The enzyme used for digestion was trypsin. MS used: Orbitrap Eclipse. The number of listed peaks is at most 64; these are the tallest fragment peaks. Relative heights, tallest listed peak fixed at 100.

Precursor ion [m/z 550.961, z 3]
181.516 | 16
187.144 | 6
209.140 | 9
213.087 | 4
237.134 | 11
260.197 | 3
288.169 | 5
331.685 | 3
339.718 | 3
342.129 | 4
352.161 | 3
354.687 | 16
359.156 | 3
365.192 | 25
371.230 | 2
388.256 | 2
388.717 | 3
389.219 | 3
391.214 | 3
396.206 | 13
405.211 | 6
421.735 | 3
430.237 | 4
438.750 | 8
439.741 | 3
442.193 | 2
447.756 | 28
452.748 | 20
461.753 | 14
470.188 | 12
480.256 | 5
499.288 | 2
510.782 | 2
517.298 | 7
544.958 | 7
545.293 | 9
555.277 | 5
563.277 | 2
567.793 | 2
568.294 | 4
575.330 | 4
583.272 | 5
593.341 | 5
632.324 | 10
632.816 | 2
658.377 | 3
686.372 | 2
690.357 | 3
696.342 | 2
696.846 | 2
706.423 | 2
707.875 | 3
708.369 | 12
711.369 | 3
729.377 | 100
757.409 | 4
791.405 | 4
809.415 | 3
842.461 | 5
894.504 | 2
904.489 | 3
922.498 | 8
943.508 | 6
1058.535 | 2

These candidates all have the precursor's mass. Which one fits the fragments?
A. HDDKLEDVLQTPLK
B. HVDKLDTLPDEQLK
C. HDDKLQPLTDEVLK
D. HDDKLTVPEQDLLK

HVDKLDTLPDEQLK, candidate B. Count the b and y ions that match: 3 for A, 24 for B, 3 for C and 8 for D.

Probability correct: 99%
Fragment matches: a2 209.140 | PD internal 213.087 | b2 237.134 | y2 260.197 | b5-H2O++ 288.169 | PDE internal 342.129 | b3 352.161 | b6++ 354.687 | y6++ 365.192 | y3-NH3 371.230 | y3 388.256 | b7-H2O++ 396.206 | b7++ 405.211 | y7++ 421.735 | b8-H2O++ 452.748 | b8++ 461.753 | PDEQ internal 470.188 | b4 480.256 | y4-H2O 499.288 | y4 517.298 | precursor-H2O+++ 544.958 | precursor-H2O+++ M+1 545.293 | b10++ 567.793 | b5-H2O 575.330 | PDEQL internal 583.272 | b5 593.341 | y5 632.324 | b6-H2O 690.357 | b12++ 696.342 | b12++ M+1 696.846 | y12++ 707.875 | b6 708.369 | y6-H2O 711.369 | y6 729.377 | y13++ 757.409 | b7-H2O 791.405 | b7 809.415 | y7 842.461 | a8 894.504 | b8-H2O 904.489 | b8 922.498 | y8 943.508 | y9 1058.535